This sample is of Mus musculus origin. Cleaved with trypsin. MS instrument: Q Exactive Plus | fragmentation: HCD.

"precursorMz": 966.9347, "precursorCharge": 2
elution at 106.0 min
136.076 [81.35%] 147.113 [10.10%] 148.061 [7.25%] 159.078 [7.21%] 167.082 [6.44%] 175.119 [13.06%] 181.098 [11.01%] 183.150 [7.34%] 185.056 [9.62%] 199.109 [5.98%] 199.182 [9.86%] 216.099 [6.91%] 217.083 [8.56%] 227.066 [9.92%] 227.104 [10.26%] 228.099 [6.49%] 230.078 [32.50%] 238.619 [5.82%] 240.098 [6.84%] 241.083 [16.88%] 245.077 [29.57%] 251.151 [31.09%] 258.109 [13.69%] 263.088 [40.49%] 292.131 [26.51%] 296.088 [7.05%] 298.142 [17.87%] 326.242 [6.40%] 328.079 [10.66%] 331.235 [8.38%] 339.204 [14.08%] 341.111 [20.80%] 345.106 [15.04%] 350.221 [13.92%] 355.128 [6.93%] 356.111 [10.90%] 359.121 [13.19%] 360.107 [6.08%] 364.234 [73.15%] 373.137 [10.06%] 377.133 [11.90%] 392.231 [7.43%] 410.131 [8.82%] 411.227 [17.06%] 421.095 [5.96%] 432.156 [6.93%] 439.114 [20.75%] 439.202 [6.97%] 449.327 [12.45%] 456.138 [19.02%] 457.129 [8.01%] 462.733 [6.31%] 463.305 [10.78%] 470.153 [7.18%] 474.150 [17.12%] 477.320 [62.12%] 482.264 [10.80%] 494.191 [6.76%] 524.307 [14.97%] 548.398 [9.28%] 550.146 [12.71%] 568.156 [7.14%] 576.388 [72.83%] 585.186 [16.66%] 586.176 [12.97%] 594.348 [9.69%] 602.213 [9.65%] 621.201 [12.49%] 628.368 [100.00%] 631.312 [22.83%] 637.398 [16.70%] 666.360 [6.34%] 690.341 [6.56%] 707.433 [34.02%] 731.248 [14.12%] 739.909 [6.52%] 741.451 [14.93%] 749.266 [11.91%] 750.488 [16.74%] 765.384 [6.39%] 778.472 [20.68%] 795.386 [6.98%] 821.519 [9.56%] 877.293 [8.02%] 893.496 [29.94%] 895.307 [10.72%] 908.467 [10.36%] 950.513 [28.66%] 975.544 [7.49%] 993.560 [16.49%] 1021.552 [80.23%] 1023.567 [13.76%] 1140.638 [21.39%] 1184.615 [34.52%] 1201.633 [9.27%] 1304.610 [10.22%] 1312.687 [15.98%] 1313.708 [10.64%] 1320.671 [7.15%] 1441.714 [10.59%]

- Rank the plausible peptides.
  - ILHLVMADGAYQEDNDE: 0.90

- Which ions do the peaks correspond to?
  - imm Y, 136.076
- y_1+, 148.061
- a_2+, 199.182
- internal DN, 230.078
- internal QE-H2O, 240.098
- y_2-H2O+, 245.077
- internal LH, 251.151
- internal QE, 258.109
- y_2+, 263.088
- internal YQ, 292.131
- internal DND, 345.106
- internal HLV, 350.221
- internal QED-H2O, 355.128
- y_3-H2O+, 359.121
- y_3-NH3+, 360.107
- b_3+, 364.234
- internal QED, 373.137
- y_3+, 377.133
- a_4+, 449.327
- internal LHLV, 463.305
- y_4-H2O+, 474.150
- b_4+, 477.320
- b_5+, 576.388
- y_5+, 621.201
- b_6+, 707.433
- y_6-H2O+, 731.248
- y_6+, 749.266
- b_7+, 778.472
- b_8+, 893.496
- y_7-NH3+, 895.307
- b_9+, 950.513
- a_10+, 993.560
- b_10+, 1021.552
- b_11+, 1184.615
- b_12+, 1312.687
- b_13+, 1441.714

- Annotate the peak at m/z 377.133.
  You are looking at y_3+ at m/z 377.133, which corresponds to the last 3 residues (NDE), charge 1+.

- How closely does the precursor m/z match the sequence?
  Using the theoretical m/z of 966.9358, one obtains an error of -1.2 ppm.

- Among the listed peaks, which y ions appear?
  y1, y2, y3, y5 and y6.